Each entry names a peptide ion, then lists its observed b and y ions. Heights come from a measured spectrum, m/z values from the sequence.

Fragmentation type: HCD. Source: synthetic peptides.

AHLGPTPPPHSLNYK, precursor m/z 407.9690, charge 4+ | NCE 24
147.113/12 "y1"
209.103/10 "b2"
238.634/4 "b5^2+"
289.158/10 "b6^2+"
310.176/4 "y2"
322.187/10 "b3"
351.522/18 "y9^3+"
379.209/38 "b4"
381.201/17 "y6^2+"
386.211/4 "b8^2+"
429.727/24 "y7^2+"
478.253/100 "y8^2+"
494.921/4 "b14^3+"
526.780/93 "y9^2+"
537.303/3 "y4"
577.304/10 "y10^2+"
577.309/10 "b6"
624.335/10 "y5"
858.447/18 "y7"
955.500/10 "y8"

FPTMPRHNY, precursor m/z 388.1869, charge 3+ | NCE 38
182.081/21 "y1"
245.128/2 "b2"
296.124/3 "y2"
343.672/8 "y5^2+"
409.192/4 "y6^2+"
433.183/20 "y3"
589.284/7 "y4"
686.337/100 "y5"
817.377/32 "y6"
918.425/48 "y7"

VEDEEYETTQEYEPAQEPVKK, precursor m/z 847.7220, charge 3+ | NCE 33
147.113/7 "y1"
229.118/45 "b2"
275.208/12 "y2"
344.145/20 "b3"
374.276/1 "y3"
448.764/19 "y8^2+"
471.329/52 "y4"
473.188/8 "b4"
600.372/10 "y5"
602.230/7 "b5"
723.367/2 "y12^2+"
728.430/9 "y6"
765.294/5 "b6"
773.891/4 "y13^2+"
799.467/7 "y7"
824.415/5 "y14^2+"
888.936/5 "y15^2+"
894.336/4 "b7"
896.520/100 "y8"
970.468/8 "y16^2+"
995.384/2 "b8"
1025.563/20 "y9"
1099.510/2 "y18^2+"
1157.024/5 "y19^2+"
1188.626/22 "y10"
1317.668/17 "y11"
1353.533/2 "b11"
1445.727/8 "y12"
1546.775/7 "y13"
1647.822/5 "y14"
1776.865/2 "y15"